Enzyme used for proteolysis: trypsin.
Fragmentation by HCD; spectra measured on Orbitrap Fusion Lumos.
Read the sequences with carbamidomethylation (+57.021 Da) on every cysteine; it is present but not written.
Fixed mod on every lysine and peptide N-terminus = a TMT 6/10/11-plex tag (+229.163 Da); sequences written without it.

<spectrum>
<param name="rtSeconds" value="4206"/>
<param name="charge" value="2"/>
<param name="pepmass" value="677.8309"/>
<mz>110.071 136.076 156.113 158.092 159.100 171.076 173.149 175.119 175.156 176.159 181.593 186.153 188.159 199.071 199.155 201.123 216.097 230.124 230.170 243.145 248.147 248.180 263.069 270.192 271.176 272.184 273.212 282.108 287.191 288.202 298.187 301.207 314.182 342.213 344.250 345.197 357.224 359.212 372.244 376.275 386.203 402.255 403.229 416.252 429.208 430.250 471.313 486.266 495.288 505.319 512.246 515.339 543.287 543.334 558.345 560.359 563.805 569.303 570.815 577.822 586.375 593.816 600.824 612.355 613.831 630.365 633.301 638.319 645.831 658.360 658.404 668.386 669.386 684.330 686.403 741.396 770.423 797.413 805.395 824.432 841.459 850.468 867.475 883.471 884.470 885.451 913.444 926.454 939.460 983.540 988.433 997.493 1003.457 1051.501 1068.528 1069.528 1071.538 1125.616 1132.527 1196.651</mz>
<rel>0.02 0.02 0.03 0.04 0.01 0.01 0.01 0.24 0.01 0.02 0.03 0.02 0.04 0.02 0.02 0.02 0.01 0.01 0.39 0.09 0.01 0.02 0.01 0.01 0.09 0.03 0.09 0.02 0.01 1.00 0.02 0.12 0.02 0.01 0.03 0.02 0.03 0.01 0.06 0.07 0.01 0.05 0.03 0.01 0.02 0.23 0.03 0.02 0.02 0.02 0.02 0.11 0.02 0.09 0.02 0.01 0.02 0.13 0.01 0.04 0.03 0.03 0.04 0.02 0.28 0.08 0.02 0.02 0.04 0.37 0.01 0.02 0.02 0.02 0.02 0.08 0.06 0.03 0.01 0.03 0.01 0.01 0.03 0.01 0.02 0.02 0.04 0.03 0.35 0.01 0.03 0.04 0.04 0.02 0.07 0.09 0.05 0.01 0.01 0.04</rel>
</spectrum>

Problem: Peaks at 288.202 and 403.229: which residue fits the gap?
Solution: The gap is 115.027, which matches aspartate (D), residue mass 115.027.

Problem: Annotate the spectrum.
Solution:
- 175.119: y1
- 288.202: y2
- 403.229: y3
- 301.207: b1
- 430.250: b2
- 543.334: b3
- 658.360: b4
- 805.395: b5
- 158.092: y1-NH3
- 270.192: y2-H2O
- 271.176: y2-NH3
- 386.203: y3-NH3
- 486.266: y4-CH4SO
- 633.301: y5-CH4SO
- 741.396: b5-CH4SO
- 1003.457: b7-CH4SO
- 273.212: a1
- 402.255: a2
- 515.339: a3
- 630.365: a4
- 645.831: p-CH4SO^2+
- 263.069: DM[Oxidation] internal
- 230.170: intact tag

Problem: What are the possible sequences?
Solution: {"AEIDM[Oxidation]M[Oxidation]DIR": 0.99}
Likely co-fragmented peptide: AAVSQYEK (2+, m/z 677.39): b2 372.244, y1 376.275, b3 471.313, y2 505.319, b4 558.345, y3 668.386, b5 686.403, y5 883.471